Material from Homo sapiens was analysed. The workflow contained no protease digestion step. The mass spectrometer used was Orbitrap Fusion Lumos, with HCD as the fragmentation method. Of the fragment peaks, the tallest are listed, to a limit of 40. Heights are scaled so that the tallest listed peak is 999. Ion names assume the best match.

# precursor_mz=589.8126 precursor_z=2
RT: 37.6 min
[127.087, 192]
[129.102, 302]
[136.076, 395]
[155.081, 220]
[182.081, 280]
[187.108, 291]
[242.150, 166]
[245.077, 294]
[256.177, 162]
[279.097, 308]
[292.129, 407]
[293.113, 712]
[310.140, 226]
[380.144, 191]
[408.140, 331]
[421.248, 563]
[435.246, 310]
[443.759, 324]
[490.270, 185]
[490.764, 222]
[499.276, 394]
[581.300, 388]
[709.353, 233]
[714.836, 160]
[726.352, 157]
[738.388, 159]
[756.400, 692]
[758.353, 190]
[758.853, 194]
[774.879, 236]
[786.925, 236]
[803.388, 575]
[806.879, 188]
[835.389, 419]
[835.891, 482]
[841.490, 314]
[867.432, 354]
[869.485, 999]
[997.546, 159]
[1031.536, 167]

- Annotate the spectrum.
  182.08  y1 +Y
310.14  y2 +Q
256.18  b2 +RV
756.40  b6
869.49  b7 +L
435.25  b7++
997.55  b8 +Q
499.28  b8++
292.13  y2-H2O
293.11  y2-NH3
738.39  b6-H2O
490.27  b8-H2O++
490.76  b8-NH3++
841.49  a7
581.30  prec-NH3++
242.15  internal LQ
136.08  imm Y

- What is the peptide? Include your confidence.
  RVKENELQY
How sure: 99%